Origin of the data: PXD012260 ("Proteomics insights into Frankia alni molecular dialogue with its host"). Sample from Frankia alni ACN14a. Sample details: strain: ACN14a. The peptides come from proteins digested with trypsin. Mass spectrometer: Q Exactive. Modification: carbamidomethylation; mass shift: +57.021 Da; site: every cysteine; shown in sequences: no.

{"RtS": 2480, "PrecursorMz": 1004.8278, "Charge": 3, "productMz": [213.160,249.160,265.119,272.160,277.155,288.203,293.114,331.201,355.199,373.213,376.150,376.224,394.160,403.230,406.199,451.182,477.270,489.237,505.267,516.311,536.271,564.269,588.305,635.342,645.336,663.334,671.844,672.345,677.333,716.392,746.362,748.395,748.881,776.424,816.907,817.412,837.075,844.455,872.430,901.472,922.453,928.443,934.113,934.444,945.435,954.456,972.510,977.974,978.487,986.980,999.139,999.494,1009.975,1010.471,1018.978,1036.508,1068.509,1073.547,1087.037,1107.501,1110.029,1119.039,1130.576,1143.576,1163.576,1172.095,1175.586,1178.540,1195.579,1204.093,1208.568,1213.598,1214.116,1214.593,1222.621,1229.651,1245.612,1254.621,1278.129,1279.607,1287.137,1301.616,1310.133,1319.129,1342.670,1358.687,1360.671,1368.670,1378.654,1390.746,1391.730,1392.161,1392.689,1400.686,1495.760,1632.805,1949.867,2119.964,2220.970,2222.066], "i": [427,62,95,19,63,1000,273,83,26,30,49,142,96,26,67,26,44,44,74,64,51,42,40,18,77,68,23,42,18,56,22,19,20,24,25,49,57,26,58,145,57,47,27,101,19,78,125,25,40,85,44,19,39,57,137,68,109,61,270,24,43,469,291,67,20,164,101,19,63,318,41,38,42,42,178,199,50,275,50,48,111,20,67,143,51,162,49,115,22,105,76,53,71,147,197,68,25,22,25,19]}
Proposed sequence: VLYETGITVEM(ox)QHHEVGTAGQAEIDIR
Certainty: 0.99
Mods: oxidation on M11 | Formula: C129H206N36O45S | Error: -1.4 ppm | Bonds covered: 22 of 26 | Organism: Frankia alni | Residues whose order the peaks leave open: V1-L2, M11-Q12, A22-E23, I26-R27
Assigned peaks:
b2 213.16
int. LY-CO 249.16
int. YE-CO 265.12
int. TGI 272.16
int. LY 277.16
y2 288.20
int. YE 293.11
int. YET-H2O 376.15
b3 376.22
int. YET 394.16
y3 403.23
int. LYE 406.20
int. YETG 451.18
a4 477.27
b4 505.27
y4 516.31
b5-H2O 588.31
a6 635.34
b6-H2O 645.34
b6 663.33
y6 716.39
b7 776.42
y15^2 816.91
y15^2 M+1 817.41
y7 844.46
y16-NH3^2 872.43
y8 901.47
y17-CH4SO^2 922.45
y25^3 934.11
y17-H2O^2 945.44
y17^2 954.46
y9 972.51
y18-CH4SO^2 986.98
p-NH3^3 999.14
y18-H2O^2 1009.98
y18-NH3^2 1010.47
y18^2 1018.98
y19-CH4SO^2 1036.51
y19^2 1068.51
y10 1073.55
y20-CH4SO^2 1087.04
y20-H2O^2 1110.03
y20^2 1119.04
y11 1130.58
y21-CH4SO^2 1143.58
y22-CH4SO^2 1172.10
y21^2 1175.59
y22-NH3^2 1195.58
y22^2 1204.09
y12 1229.65
y23-H2O^2 1245.61
y23^2 1254.62
y24-CH4SO^2 1287.14
y24-H2O^2 1310.13
y24^2 1319.13
y13 1358.69
y25-CH4SO^2 1368.67
y25-NH3^2 1392.16
y25^2 1400.69
y14 1495.76
y15 1632.81